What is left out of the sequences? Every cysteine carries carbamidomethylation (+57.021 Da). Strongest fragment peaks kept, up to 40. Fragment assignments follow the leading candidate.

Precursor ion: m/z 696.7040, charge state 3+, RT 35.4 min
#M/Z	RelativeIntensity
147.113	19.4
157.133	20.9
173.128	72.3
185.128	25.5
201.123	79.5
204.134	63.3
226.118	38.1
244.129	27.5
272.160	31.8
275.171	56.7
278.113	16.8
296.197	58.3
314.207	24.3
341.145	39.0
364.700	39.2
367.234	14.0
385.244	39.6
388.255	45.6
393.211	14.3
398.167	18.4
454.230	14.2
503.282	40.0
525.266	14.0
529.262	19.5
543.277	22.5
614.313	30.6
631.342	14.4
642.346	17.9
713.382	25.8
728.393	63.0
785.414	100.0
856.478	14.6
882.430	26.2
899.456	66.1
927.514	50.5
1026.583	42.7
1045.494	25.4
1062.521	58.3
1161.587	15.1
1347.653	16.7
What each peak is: y1 (147.113); y2 (204.134); y3 (275.171); y4 (388.255); y5 (503.282); y6 (631.342); y7 (728.393); y7(2+) (364.700); y8 (785.414); y8(2+) (393.211); y9 (899.456); y10 (1062.521); y11 (1161.587); y13 (1347.653); b2 (201.123); b3 (314.207); b4 (385.244); b8 (856.478); b9 (927.514); b10 (1026.583); y6-NH3 (614.313); y9-NH3 (882.430); y10-NH3 (1045.494); b3-H2O (296.197); b4-H2O (367.234); a2 (173.128); int. IA-CO (157.133); int. IA (185.128); int. PQ (226.118); int. DK (244.129); int. SIA (272.160); int. YN (278.113); int. PQD (341.145); int. GPQD (398.167); int. PQDL (454.230); int. PQDLA (525.266)
Proposed sequence: LSIAIDKDAVYNGPQDLAGK
Estimated probability: 0.99
Chemical formula: C92H150N24O31 | Share of listed intensity explained: 94% | Cleavages seen: 16 of 19 | Protein: ATP phosphoribosyltransferase (hisG, B6EJ87) | Position in protein: 105-124 | Taxon: Aliivibrio salmonicida | Precursor neutral mass: 2087.090 Da | Order not fixed by the main ion series: L1-S2, I5-K7

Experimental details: The sample was taken from Aliivibrio salmonicida LFI1238. Proteolytic enzyme: trypsin. Instrument: Q Exactive, HCD.